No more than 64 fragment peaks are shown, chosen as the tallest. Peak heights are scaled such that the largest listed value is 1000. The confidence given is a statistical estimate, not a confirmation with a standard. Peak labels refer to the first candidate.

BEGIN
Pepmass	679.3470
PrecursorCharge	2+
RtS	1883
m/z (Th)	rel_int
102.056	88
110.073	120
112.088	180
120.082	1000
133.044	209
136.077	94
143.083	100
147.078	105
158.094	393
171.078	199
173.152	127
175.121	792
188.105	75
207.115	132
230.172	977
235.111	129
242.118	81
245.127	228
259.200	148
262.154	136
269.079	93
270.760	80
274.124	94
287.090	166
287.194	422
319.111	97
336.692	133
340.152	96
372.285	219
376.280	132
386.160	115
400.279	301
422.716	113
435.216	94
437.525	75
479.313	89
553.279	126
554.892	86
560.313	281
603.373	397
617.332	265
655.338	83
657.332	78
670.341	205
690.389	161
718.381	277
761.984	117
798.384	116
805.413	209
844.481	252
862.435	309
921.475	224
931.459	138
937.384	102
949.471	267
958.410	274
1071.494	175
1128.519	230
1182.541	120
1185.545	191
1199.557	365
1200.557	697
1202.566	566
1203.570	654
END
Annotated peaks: 175.121 is y1 +R; 262.154 is y2 +S; 553.279 is y5 +GSF; 798.384 is y8 +GTS; 958.410 is y9 +C[Carbamidomethyl]; 1071.494 is y10 +L; 287.194 is b1 +[TMT6plex]-G; 400.279 is b2 +L; 560.313 is b3 +C[Carbamidomethyl]; 617.332 is b4 +G; 718.381 is b5 +T; 805.413 is b6 +S; 862.435 is b7 +G; 949.471 is b8 +S; 158.094 is y1-NH3; 245.127 is y2-NH3; 931.459 is b8-H2O; 259.200 is a1; 372.285 is a2; 690.389 is a5; 921.475 is a8; 670.341 is parent-H2O++; 207.115 is SF-CO internal; 235.111 is SF internal; 274.124 is LC[Carbamidomethyl] internal; 319.111 is C[Carbamidomethyl]GT internal; 112.088 is imm(R-NH3); 120.082 is imm(F); 133.044 is imm(C(cam)); 230.172 is intact tag
Potential peptides:
- [TMT6plex]-GLC[Carbamidomethyl]GTSGSFSR (very strong)
Modified residues: a TMT 6/10/11-plex tag on the N-terminus and carbamidomethylation on C3
Formula: C53[13C]4H93N16[15N]O19S
Mass error: +10.0 ppm
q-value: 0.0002
Source protein: Keratin, type I cuticular Ha6 (Krt36, B1AQ75)
Location: 17-27

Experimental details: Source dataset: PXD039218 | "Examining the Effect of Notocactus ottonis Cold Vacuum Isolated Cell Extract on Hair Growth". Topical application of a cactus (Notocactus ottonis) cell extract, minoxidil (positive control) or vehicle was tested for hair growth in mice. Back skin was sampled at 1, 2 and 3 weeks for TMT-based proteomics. Experimental condition: organism: Mus musculus; material: skin; treatment: vehicle (propylene glycol, ethanol, water); time: 1 week; fraction: 4. Digestion of the proteins employed trypsin. Instrument and fragmentation method: Q Exactive, HCD.